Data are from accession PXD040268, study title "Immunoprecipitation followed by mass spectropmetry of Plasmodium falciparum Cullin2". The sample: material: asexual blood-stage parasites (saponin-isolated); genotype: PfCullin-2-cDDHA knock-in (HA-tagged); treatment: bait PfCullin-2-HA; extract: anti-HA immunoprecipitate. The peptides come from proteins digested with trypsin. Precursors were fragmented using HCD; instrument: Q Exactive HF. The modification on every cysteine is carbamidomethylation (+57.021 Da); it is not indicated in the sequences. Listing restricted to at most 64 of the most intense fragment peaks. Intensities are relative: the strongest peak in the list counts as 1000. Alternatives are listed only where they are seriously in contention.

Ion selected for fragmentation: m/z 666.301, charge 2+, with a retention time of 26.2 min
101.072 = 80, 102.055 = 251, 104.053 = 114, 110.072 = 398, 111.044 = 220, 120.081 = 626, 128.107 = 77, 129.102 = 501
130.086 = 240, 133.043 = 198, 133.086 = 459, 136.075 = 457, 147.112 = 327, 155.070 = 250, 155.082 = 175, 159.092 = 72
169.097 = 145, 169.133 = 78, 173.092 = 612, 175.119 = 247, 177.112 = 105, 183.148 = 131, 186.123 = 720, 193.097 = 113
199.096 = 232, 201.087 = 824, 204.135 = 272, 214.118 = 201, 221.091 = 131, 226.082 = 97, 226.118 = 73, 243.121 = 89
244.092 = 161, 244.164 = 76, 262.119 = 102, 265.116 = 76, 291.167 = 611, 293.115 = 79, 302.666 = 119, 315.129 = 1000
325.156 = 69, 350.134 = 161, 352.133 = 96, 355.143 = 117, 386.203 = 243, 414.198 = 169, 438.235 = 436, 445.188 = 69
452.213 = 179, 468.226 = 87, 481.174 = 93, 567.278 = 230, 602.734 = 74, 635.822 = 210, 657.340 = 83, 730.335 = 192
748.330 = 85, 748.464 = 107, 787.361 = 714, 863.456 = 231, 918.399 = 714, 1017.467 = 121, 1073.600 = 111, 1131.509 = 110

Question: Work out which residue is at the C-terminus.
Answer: K, that is, lysine.

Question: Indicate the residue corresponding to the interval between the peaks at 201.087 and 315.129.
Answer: The spacing comes out at 114.042. That corresponds to asparagine (N), residue mass 114.043.

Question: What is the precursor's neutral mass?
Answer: Take the m/z, subtract 1.00728, multiply what remains by 2, and you get 1330.587 Da.

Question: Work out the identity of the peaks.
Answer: 102.055 is immonium E, 104.053 is immonium M, 120.081 is immonium F, 129.102 is y1-H2O, 130.086 is y1-NH3, 136.075 is immonium Y, 147.112 is y1, 173.092 is a2, 186.123 is y2-H2O, 193.097 is GY-CO internal, 201.087 is b2, 204.135 is y2, 214.118 is NV internal, 221.091 is GY internal, 226.082 is EN-H2O internal, 244.092 is EN internal, 265.116 is YE-CO internal, 291.167 is y3, 293.115 is YE internal, 315.129 is b3, 350.134 is GYE internal, 352.133 is MGY internal, 386.203 is a4, 414.198 is b4, 438.235 is y4, 481.174 is MGYE internal, 567.278 is y5, 730.335 is y6, 787.361 is y7, 918.399 is y8, 1017.467 is y9, 1131.509 is y10

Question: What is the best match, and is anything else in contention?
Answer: AENVMGYEFSGK
Posterior probability: 0.99

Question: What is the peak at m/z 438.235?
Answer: The signal at m/z 438.235 corresponds to y4, namely the last 4 residues (FSGK), charge 1+.

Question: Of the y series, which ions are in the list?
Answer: y1, y2, y3, y4, y5, y6, y7, y8, y9 and y10.

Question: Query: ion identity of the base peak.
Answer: That peak, m/z 315.129, is b3: the first 3 residues (AEN), charge 1+.

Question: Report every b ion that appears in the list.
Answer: b2, b3 and b4.